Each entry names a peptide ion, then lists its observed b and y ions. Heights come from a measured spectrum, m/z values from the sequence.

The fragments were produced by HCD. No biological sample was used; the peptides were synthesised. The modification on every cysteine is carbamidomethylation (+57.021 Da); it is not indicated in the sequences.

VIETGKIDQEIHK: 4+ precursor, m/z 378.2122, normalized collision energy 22
(142.589 1) = y2++
(147.113 6) = y1
(199.132 4) = y3++
(213.160 19) = b2
(263.653 1) = y4++
(284.172 8) = y2
(294.828 1) = y7+++
(327.682 9) = y5++
(342.202 2) = b3
(356.533 2) = y9+++
(385.196 4) = y6++
(390.216 10) = y10+++
(397.256 9) = y3
(428.742 1) = b8++
(433.230 24) = y11+++
(441.738 5) = y7++
(443.250 1) = b4
(455.245 1) = b12+++
(470.924 95) = y12+++
(492.772 1) = b9++
(505.785 3) = y8++
(526.298 8) = y4
(534.296 21) = y9++
(557.293 1) = b10++
(584.820 100) = y10++
(649.341 50) = y11++
(654.357 4) = y5
(769.384 4) = y6
(856.477 1) = b8
(882.468 3) = y7

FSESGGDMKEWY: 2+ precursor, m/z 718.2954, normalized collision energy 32
(182.081 100) = y1
(235.108 98) = b2
(364.150 16) = b3
(368.160 28) = y2
(451.182 15) = b4
(536.724 3) = y9++
(565.225 3) = b6
(625.298 48) = y4
(627.758 3) = b11++
(680.252 17) = b7
(756.339 35) = y5
(811.293 7) = b8
(871.365 9) = y6
(928.387 17) = y7
(939.388 11) = b9
(985.408 40) = y8
(1068.430 64) = b10
(1072.440 63) = y9
(1201.483 15) = y10
(1254.510 8) = b11
(1288.515 19) = y11

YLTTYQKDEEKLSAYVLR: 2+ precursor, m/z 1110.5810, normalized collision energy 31
(175.119 51) = y1
(277.155 50) = b2
(288.203 16) = y2
(378.202 21) = b3
(387.271 16) = y3
(550.335 14) = y4
(621.372 15) = y5
(642.313 8) = b5
(708.404 59) = y6
(725.899 17) = y12++
(770.372 10) = b6
(789.928 21) = y13++
(821.488 46) = y7
(871.460 41) = y14++
(921.983 40) = y15++
(949.583 45) = y8
(972.507 84) = y16++
(1013.494 20) = b8
(1029.049 21) = y17++
(1078.625 33) = y9
(1142.536 14) = b9
(1207.668 47) = y10
(1271.579 14) = b10
(1322.695 100) = y11
(1450.790 88) = y12
(1512.758 11) = b12
(1578.849 48) = y13
(1741.912 28) = y14
(1842.960 9) = y15
(1944.007 8) = y16

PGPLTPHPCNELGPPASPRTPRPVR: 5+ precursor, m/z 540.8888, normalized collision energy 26
(155.081 93) = b2
(175.119 22) = y1
(350.692 19) = b7++
(365.218 13) = b4
(444.262 43) = y12+++
(463.269 33) = y13+++
(466.266 12) = b5
(543.978 8) = y15+++
(563.319 8) = b6
(581.992 42) = y16+++
(600.777 17) = b11++
(617.362 33) = y11++
(635.336 23) = y17+++
(667.686 100) = y18+++
(685.830 17) = b13++
(694.399 33) = y13++
(700.378 41) = b7
(713.373 12) = y19+++
(734.356 15) = b14++
(745.724 45) = y20+++
(779.406 29) = y21+++
(817.101 18) = y22+++
(1001.026 6) = y18++

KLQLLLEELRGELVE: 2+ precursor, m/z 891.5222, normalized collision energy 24
(148.060 2) = y1
(242.186 4) = b2
(247.129 7) = y2
(360.213 3) = y3
(370.245 5) = b3
(483.329 9) = b4
(546.277 3) = y5
(596.413 15) = b5
(618.887 3) = b10++
(702.378 6) = y6
(709.497 13) = b6
(711.919 15) = b12++
(768.461 48) = b13++
(770.933 2) = y13++
(815.462 8) = y7
(817.996 100) = b14++
(827.475 3) = y14++
(838.540 5) = b7
(944.505 8) = y8
(967.582 5) = b8
(1073.547 14) = y9
(1080.666 4) = b9
(1186.631 17) = y10
(1236.767 4) = b10
(1299.715 7) = y11
(1412.800 3) = y12

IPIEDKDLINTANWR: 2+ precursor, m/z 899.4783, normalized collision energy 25
(175.119 4) = y1
(211.144 12) = b2
(324.228 5) = b3
(453.271 9) = b4
(568.298 19) = b5
(647.326 6) = y5
(696.393 13) = b6
(737.868 8) = y12++
(761.369 25) = y6
(794.410 21) = y13++
(811.420 12) = b7
(842.936 100) = y14++
(874.453 15) = y7
(924.504 14) = b8
(987.537 14) = y8
(1037.588 12) = b9
(1102.564 25) = y9
(1230.659 13) = y10
(1323.715 6) = b12
(1345.686 18) = y11
(1474.729 9) = y12
(1587.812 9) = y13

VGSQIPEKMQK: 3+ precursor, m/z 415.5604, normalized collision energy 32
(147.113 14) = y1
(157.097 9) = b2
(244.129 2) = b3
(275.171 6) = y2
(380.705 12) = y6++
(406.212 13) = y3
(437.247 3) = y7++
(485.272 1) = b5
(534.307 13) = y4
(544.792 2) = y9++
(573.303 6) = y10++
(663.349 6) = y5
(760.402 100) = y6
(873.486 10) = y7

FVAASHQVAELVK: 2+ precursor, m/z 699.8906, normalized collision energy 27
(147.113 24) = y1
(246.181 17) = y2
(247.144 31) = b2
(318.181 27) = b3
(359.265 13) = y3
(389.218 8) = b4
(456.240 2) = b9++
(462.269 7) = y8++
(476.250 4) = b5
(488.308 6) = y4
(505.785 11) = y9++
(520.762 12) = b10++
(541.304 31) = y10++
(559.345 9) = y5
(576.822 100) = y11++
(613.309 9) = b6
(626.356 15) = y12++
(658.413 10) = y6
(741.368 9) = b7
(786.472 16) = y7
(840.436 12) = b8
(911.473 8) = b9
(923.531 28) = y8
(1010.563 34) = y9
(1040.516 28) = b10
(1081.600 18) = y10
(1152.637 38) = y11
(1153.600 37) = b11
(1252.668 15) = b12

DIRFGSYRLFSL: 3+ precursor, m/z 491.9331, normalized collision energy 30
(132.102 51) = y1
(219.134 33) = y2
(229.118 3) = b2
(385.219 4) = b3
(498.257 32) = b8++
(554.799 30) = b9++
(589.309 4) = b5
(623.341 15) = y10++
(628.333 69) = b10++
(635.388 7) = y5
(671.849 100) = b11++
(676.341 4) = b6
(679.883 2) = y11++
(798.451 4) = y6
(885.483 2) = y7

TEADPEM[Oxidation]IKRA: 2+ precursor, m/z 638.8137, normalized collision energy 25
(231.098 51) = b2
(246.156 5) = y2
(302.135 11) = b3
(374.251 6) = y3
(417.162 50) = b4
(430.737 64) = y7++
(488.250 18) = y8++
(523.769 44) = y9++
(588.290 9) = y10++
(594.290 4) = b10++
(634.370 5) = y5
(860.466 100) = y7
(975.493 14) = y8
(1046.530 30) = y9

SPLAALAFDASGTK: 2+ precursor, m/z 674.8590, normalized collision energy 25
(147.113 10) = y1
(185.092 30) = b2
(298.176 50) = b3
(305.182 7) = y3
(369.213 68) = b4
(392.214 7) = y4
(440.250 72) = b5
(463.251 11) = y5
(553.334 47) = b6
(578.278 19) = y6
(582.817 5) = y12++
(624.372 26) = b7
(631.343 19) = y13++
(725.346 60) = y7
(771.440 4) = b8
(796.384 100) = y8
(909.468 81) = y9
(980.505 76) = y10
(1051.542 53) = y11
(1164.626 15) = y12

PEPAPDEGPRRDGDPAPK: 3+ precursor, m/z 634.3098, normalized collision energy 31
(147.113 2) = y1
(227.103 29) = b2
(244.166 11) = y2
(395.193 1) = b4
(412.255 24) = y4
(583.307 3) = y11++
(584.304 2) = y6
(607.272 1) = b6
(647.829 11) = y12++
(705.342 1) = y13++
(745.337 17) = b14++
(753.868 9) = y14++
(789.387 5) = y15++
(829.382 9) = b16++
(837.913 100) = y16++
(902.435 5) = y17++